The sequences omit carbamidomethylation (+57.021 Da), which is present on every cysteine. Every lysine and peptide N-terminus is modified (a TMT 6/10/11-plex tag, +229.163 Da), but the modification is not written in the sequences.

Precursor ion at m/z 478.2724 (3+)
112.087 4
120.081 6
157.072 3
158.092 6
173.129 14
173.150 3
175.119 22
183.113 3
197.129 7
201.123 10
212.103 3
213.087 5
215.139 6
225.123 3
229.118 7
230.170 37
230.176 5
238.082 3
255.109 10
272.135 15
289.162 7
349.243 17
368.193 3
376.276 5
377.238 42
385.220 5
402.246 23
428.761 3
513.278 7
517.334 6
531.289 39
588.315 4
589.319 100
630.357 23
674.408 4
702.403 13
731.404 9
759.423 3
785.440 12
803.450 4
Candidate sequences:
1. FPDLTVELNR - 0.99
Mods: only the fixed ones
Calculated monoisotopic mass: 1431.7925 Da
Mass error: +2.0 ppm
Intensity explained: 89%
Backbone bonds with an ion: 8 of 9
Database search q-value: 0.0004
Source protein: DNA mismatch repair protein Msh6 (MSH6, P52701)
Protein's organism: Homo sapiens
Precursor neutral mass: 1431.795 Da
Order not fixed by the main ion series: P2-D3
Ions assigned: 589.319: b3, 377.238: b1, 531.289: y4, 230.170: tag ion, 402.246: y3, 630.357: y5, 175.119: y1, 349.243: a1, 272.135: y2-NH3, 173.129: int. TV-CO, 702.403: b4, 785.440: b5-H2O, 201.123: int. TV, 731.404: y6, 289.162: y2, 229.118: int. DL, 197.129: int. LT-H2O, 513.278: y4-H2O, 158.092: y1-NH3, 215.139: int. LT, 120.081: imm F, 385.220: y3-NH3, 213.087: int. PD, 803.450: b5, 112.087: imm R-NH3, 674.408: a4, 183.113: int. TV-H2O

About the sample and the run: The biological material was derived from Homo sapiens. Sample conditions: run type: fraction series; material: cells; fraction: 5. Enzyme used for proteolysis: trypsin. Fragmentation by HCD; spectra measured on Q Exactive HF.